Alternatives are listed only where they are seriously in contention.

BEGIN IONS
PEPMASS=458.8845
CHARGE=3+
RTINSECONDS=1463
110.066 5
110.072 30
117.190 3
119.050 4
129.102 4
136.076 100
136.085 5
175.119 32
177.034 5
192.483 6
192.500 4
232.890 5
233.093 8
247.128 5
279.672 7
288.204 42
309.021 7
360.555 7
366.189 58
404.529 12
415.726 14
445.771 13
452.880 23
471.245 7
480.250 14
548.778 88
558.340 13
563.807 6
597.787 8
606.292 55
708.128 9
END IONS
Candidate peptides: {"YDHQ(deam)REQELR": "strong", "YDHQREQ(deam)ELR": "very weak"}
Modified residues: deamidation on Q4; Calculated monoisotopic mass: 1373.6324 Da; Precursor error: -0.5 ppm; Explained intensity: 80%; Protein: Calponin-1 (CNN1, P51911); Residues: 26-35; Neutral mass: 1373.632 Da; Stretches of unproven order: R5-E8
Matched peaks (first sequence): y1 175.119, y2 288.204, y6^2 415.726, y7^2 480.250, y8^2 548.778, y8^3 366.189, y9^2 606.292, y9^3 404.529, y7-H2O^2 471.245, p-H2O^3 452.880, imm H 110.072, imm Y 136.076

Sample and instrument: Organism: Homo sapiens. Digest: trypsin. Fragmentation by HCD.